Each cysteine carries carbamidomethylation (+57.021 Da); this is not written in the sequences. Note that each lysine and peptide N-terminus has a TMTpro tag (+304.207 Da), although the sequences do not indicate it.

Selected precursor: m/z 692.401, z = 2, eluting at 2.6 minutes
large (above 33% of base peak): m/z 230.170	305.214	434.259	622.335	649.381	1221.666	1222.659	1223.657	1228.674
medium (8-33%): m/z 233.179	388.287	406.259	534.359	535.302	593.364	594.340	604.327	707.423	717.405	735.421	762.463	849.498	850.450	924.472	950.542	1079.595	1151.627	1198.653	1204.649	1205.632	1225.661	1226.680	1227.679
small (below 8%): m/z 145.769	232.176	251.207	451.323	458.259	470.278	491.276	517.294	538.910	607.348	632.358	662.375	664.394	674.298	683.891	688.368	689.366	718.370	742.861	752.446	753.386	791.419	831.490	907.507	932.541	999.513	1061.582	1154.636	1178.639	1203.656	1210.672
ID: ETSLDT(-h2o)K, probability 90%
Molecular formula: C48[13C]14H104N10[15N]4O20 | Share of listed intensity explained: 40% | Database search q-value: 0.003 | Protein: Glial fibrillary acidic protein (GFAP, P14136) | Organism: Homo sapiens | Measured neutral mass: 1382.787 Da | Order not fixed by the main ion series: none
Labelled peaks:
451.323  y1
534.359  y2
649.381  y3
762.463  y4
849.498  y5
950.542  y6
434.259  b1
535.302  b2
622.335  b3
735.421  b4
850.450  b5
632.358  y3-NH3
831.490  y5-H2O
932.541  y6-H2O
517.294  b2-H2O
604.327  b3-H2O
717.405  b4-H2O
406.259  a1
594.340  a3
707.423  a4
683.891  precursor-NH3^2+
305.214  intact tag

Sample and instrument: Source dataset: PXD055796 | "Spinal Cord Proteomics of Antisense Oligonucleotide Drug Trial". The biological material was derived from Homo sapiens. Conditions of this sample: run type: fraction series; material: spinal cord tissue; extract: high-pH reversed-phase peptide fraction; fraction: 62. The proteins had been digested by trypsin. Acquired on Orbitrap Astral with HCD.